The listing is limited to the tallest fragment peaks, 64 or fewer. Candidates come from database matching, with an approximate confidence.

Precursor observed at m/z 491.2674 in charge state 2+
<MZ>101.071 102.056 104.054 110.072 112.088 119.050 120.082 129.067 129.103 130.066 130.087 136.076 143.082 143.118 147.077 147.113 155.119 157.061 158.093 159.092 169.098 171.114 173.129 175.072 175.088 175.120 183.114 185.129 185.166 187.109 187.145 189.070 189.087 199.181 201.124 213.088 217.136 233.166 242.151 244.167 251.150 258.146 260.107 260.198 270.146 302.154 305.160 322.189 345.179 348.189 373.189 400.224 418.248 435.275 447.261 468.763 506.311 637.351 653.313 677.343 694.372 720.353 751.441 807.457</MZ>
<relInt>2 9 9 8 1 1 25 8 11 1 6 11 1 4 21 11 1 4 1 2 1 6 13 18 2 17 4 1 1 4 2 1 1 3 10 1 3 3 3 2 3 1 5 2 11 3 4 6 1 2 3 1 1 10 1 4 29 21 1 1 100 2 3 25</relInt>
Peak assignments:
- M immonium, 104.054
- R-NH3 immonium, 112.088
- F immonium, 120.082
- int LG-CO, 143.118
- a2+, 147.077
- b2-H2O+, 157.061
- y1-NH3+, 158.093
- int LG, 171.114
- int SL-CO, 173.129
- b2+, 175.072
- y1+, 175.120
- int SL-H2O, 183.114
- int AL, 185.129
- int GM, 189.070
- int SL, 201.124
- int SLG, 258.146
- int GMA, 260.107
- b3-H2O+, 270.146
- int LGM, 302.154
- y2-NH3+, 305.160
- y2+, 322.189
- b4+, 345.179
- int LGMA, 373.189
- y3-NH3+, 418.248
- y3+, 435.275
- y4+, 506.311
- y5+, 637.351
- y6-NH3+, 677.343
- y6+, 694.372
- y7+, 807.457
Leading candidate: SSLGMALFR - firm
Mods: none | Calculated monoisotopic mass: 980.5113 Da | Precursor error: +9.1 ppm | Explained intensity: 75% | Backbone bonds with an ion: 7 of 8

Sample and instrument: Species: Homo sapiens. The sample: material: cell line; clinical group: cervical cancer; strain: ME180C13. Enzyme used for proteolysis: trypsin. How were the ions fragmented? By HCD.